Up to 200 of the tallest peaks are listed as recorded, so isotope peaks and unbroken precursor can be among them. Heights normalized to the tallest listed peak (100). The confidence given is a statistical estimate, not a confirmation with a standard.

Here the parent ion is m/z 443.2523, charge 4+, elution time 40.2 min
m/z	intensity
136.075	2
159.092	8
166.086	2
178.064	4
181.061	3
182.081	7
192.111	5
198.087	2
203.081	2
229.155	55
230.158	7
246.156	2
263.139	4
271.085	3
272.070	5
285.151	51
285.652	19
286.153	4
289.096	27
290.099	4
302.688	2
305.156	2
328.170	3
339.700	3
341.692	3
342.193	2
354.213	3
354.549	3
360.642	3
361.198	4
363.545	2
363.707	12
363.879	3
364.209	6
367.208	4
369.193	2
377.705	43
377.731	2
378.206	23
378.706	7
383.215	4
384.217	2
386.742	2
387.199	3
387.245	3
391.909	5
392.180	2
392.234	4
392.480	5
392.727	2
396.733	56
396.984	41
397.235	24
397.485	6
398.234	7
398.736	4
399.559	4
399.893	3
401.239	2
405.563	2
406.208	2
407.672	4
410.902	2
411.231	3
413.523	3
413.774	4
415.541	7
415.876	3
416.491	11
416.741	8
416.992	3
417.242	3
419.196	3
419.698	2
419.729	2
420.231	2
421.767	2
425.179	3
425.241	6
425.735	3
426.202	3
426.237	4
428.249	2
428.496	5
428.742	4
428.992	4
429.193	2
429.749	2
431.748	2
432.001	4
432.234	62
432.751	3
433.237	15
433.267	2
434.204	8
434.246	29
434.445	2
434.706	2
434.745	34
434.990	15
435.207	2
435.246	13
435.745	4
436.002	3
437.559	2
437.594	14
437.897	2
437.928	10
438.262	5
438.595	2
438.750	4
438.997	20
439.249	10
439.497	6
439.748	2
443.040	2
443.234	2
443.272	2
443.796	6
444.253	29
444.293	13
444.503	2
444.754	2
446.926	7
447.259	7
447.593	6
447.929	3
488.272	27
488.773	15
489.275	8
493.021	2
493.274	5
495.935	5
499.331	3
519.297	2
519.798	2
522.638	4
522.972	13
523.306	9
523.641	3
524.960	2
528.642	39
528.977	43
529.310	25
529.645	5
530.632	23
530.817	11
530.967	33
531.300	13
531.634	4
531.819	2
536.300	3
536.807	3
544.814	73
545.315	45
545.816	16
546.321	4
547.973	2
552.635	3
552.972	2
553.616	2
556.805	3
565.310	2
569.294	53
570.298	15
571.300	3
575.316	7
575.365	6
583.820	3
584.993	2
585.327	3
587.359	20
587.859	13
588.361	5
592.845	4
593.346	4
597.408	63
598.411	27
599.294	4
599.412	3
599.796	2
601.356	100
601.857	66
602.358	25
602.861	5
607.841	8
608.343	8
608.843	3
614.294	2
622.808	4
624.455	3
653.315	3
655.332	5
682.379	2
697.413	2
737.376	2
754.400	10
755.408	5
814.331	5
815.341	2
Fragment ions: y2 +RW 361.198, y3 +A 432.234, y4 +H 569.294, y4++ 285.151, y5 +I 682.379, y5++ 341.692, y6++ +L 398.234, y8++ +LE 519.297, y9++ +E 583.820, y11+++ +YR 495.935, y12+++ +R 547.973, y12++++ 411.231, b4++ 302.688, b5++ +E 367.208, b7++ +LE 488.272, b8++ +L 544.814, b8+++ 363.545, b9++ +I 601.356, b9+++ 401.239, b10+++ +H 446.926, b12+++ +AR 522.638, b8-NH3++ 536.300, b9-NH3++ 592.845, parent-H2O++++ 438.750, parent-NH3++++ 438.997, internal ELIH 493.274, immonium Y 136.075, immonium W 159.092, y4++ iso1 285.652, y4++ iso2 286.153, y5++ iso1 342.193, y6++ iso1 398.736, y3 iso1 433.237, parent-NH3++++ iso1 439.249, parent-NH3++++ iso2 439.497, parent-NH3++++ iso3 439.748, b10+++ iso1 447.259, b10+++ iso2 447.593, b10+++ iso3 447.929, b7++ iso1 488.773, b7++ iso2 489.275, y8++ iso1 519.798, b8++ iso1 545.315, b8++ iso2 545.816, b8++ iso3 546.321, y4 iso1 570.298, y4 iso2 571.300, b9-NH3++ iso1 593.346, b9++ iso1 601.857, b9++ iso2 602.358, b9++ iso3 602.861
ID: KRYRELELIHARW [99%]
Modified residues: none | Elemental formula: C81H128N26O19 | Theoretical neutral mass: 1768.9849 Da | Mass error: -2.7 ppm

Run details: The sample was sourced from Chlamydomonas reinhardtii. Conditions of this sample: run type: fraction series; strain: UTEX 90; material: whole-cell native extract; treatment: DSSO crosslinking (0.5 mM, 1 hour); extract: size exclusion chromatography fraction of native extract; fraction: SEC fraction 15. Digested with chymotrypsin. Which instrument and fragmentation? Orbitrap Fusion Lumos and CID.